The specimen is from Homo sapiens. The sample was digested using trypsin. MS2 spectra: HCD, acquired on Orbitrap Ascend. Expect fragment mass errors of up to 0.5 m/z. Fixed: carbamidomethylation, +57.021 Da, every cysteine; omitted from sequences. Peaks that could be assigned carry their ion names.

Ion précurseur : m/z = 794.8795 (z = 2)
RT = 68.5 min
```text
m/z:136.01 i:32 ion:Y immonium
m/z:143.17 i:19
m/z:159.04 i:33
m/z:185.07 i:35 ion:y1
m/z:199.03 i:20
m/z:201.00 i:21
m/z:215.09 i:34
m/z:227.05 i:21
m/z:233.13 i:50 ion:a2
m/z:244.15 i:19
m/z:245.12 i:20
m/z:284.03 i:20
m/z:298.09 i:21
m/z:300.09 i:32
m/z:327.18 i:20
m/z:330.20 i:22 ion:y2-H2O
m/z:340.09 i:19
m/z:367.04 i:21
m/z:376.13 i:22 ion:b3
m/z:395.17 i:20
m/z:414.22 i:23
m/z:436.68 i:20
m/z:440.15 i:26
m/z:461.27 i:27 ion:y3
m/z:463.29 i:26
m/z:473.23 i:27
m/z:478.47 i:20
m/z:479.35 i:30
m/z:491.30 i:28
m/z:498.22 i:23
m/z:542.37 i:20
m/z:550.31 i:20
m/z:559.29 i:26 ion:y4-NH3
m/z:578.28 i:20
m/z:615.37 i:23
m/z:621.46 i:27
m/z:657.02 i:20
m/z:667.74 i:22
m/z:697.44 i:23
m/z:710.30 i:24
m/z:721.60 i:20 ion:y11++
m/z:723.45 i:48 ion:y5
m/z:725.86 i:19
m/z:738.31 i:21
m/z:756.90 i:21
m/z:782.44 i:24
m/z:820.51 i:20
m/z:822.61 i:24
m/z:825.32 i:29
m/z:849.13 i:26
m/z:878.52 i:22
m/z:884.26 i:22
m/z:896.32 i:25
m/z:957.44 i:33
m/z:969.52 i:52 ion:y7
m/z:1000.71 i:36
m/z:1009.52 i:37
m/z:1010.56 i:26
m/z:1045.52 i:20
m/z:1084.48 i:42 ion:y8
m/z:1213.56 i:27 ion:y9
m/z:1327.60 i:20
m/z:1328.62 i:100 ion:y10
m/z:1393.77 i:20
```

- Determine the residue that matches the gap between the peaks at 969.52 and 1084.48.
  The peaks are 114.96 apart, matching aspartate (D) with residue mass 115.03.

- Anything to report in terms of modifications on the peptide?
  Yes. Modification entry: a heavy SILAC label on R12.

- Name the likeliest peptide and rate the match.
  1. FLDEDFVFDIYR(+10)	confident, 99%

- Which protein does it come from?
  Translation initiation factor eIF2 assembly protein (CDC123, O75794), residues 225 to 236.

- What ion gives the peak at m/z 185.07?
  m/z 185.07 is labelled y1, which refers to the last residue (R), charge 1+.